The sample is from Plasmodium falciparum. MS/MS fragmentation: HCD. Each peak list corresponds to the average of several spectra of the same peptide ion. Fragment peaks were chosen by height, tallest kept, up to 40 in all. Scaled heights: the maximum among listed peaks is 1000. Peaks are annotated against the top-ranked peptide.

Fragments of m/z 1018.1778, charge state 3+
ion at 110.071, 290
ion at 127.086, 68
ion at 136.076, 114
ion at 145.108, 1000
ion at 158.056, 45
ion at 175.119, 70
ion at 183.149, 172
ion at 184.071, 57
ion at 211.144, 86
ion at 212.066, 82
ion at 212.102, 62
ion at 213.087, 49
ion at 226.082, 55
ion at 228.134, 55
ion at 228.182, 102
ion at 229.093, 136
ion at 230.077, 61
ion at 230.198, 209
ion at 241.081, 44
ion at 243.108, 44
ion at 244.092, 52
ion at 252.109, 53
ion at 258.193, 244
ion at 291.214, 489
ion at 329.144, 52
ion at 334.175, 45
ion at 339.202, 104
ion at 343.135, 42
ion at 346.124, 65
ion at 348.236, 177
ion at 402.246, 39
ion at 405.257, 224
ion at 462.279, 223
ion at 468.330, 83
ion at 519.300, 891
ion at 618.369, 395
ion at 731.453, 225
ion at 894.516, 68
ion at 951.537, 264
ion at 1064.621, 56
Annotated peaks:
* 291.214 = y1
* 348.236 = y2
* 405.257 = y3
* 462.279 = y4
* 519.300 = y5
* 618.369 = y6
* 731.453 = y7
* 894.516 = y8
* 951.537 = y9
* 1064.621 = y10
* 258.193 = b1
* 468.330 = b3
* 230.198 = a1
* 183.149 = internal PI-28
* 211.144 = internal PI
* 228.134 = internal NI
* 229.093 = internal NN
* 230.077 = internal DN
* 243.108 = internal QN
* 252.109 = internal NH
* 334.175 = internal IGY
* 339.202 = internal PIQ
* 343.135 = internal NNN
* 110.071 = immonium H
* 136.076 = immonium Y
* 145.108 = whole tag
Possible identities:
1. [iTRAQ4plex]-IPIQNNNNNNNHDNNNIGYLVGGGGK[iTRAQ4plex] | 0.90
Monoisotopic mass: 3051.5114 Da
Explained intensity: 87%